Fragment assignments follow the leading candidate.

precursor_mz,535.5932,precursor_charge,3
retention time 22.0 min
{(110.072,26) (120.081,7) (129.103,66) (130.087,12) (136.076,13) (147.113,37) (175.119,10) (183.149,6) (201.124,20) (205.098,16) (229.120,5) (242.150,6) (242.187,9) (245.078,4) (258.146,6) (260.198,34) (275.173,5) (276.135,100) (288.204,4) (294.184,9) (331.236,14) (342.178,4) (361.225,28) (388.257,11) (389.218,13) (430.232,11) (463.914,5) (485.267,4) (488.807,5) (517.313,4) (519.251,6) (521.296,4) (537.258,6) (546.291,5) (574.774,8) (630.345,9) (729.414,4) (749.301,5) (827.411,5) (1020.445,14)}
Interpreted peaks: 129.103 (y(1)-H2O), 130.087 (y(1)-NH3), 147.113 (y(1)), 201.124 (a(2)), 229.120 (b(2)), 258.146 (y(2)-NH3), 275.173 (y(2)), 574.774 (y(10)²⁺), 749.301 (y(6)), 1020.445 (y(9))
Best match: VEDIKGTLDDDEQK
Estimated confidence: good, 90%
Runners-up: nothing close
Mods: none
Elemental formula: C66H109N17O29
Theoretical neutral mass: 1603.7577 Da
Error: +0.0 ppm
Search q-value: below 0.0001

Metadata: Protease: trypsin. Precursors were fragmented using HCD.